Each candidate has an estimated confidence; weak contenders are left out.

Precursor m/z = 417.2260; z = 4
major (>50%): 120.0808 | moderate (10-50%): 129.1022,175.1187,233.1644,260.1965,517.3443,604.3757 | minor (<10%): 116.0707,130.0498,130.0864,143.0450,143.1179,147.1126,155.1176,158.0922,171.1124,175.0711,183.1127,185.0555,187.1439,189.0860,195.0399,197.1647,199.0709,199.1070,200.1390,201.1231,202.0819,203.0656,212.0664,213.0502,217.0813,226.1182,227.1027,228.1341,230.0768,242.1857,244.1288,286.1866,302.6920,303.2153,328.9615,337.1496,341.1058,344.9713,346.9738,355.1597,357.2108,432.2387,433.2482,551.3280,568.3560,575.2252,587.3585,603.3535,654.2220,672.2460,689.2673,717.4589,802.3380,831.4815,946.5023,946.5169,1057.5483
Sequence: FLKDSEDNLSTLKR
Confidence in the match: 0.90
Modified residues: none
Elemental formula: C72H120N20O25
Precursor error: +0.9 ppm
Intensity explained: 61%
Bonds covered: 5 of 13
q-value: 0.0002
Protein's organism: Priestia megaterium
Matched peaks: 120.0808 = immonium F; 158.0922 = y1-NH3; 175.0711 = internal-DS-CO; 175.1187 = y1; 183.1127 = internal-LS-H2O; 185.0555 = internal-DS-H2O; 189.0860 = internal-ST; 199.0709 = internal-SE-H2O; 200.1390 = y3-NH3^2; 201.1231 = internal-LS; 202.0819 = internal-DN-CO; 203.0656 = internal-DS; 217.0813 = internal-SE; 228.1341 = internal-NL; 230.0768 = internal-DN; 233.1644 = a2; 242.1857 = internal-LK; 244.1288 = b4-NH3^2; 286.1866 = y2-NH3; 302.6920 = y5^2; 303.2153 = y2; 357.2108 = internal-LKD; 517.3443 = y4; 604.3757 = y5; 717.4589 = y6

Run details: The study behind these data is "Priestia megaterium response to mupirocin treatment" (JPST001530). This sample is of Priestia megaterium NBRC 15308 = ATCC 14581 origin. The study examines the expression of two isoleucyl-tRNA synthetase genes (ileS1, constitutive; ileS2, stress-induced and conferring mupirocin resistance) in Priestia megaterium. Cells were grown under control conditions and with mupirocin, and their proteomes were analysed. Sample conditions: strain: NBRC 15308 (ATCC 14581). Digest: trypsin. The spectra were recorded on Q Exactive.